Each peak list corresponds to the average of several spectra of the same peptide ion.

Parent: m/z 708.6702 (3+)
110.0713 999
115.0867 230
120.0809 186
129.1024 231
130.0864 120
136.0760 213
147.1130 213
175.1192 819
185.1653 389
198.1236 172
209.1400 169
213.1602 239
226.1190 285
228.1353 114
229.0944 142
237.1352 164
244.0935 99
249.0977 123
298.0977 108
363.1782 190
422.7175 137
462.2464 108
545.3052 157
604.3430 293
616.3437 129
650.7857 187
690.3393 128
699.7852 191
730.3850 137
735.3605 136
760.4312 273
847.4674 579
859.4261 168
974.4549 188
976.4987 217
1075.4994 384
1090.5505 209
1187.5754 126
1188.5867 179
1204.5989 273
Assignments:
immonium H: 110.0713
y1: 175.1192
a2: 198.1236
b2: 226.1190
b3: 363.1782
b4: 462.2464
y5-CH4SO: 545.3052
y6-CH4SO: 616.3437
y7-CH4SO: 730.3850
b6: 735.3605
y8-CH4SO: 859.4261
y9-CH4SO: 974.4549
y10-CH4SO: 1075.4994
y11-CH4SO: 1188.5867
Leading candidate: PQHVIC[Carbamidomethyl]HLTDENASISM[Oxidation]R
How sure: good
Modifications: carbamidomethylation on C6 and oxidation on M17; Formula: C87H142N28O30S2; Source protein: DNA-directed RNA polymerase subunit alpha (rpoA, P0A7Z4); Position in protein: 126-143; Species: Escherichia coli; Stretches of unproven order: P1-Q2, I5-C6, H7-M17

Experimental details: Source organism: Escherichia coli. Dissociation method: HCD.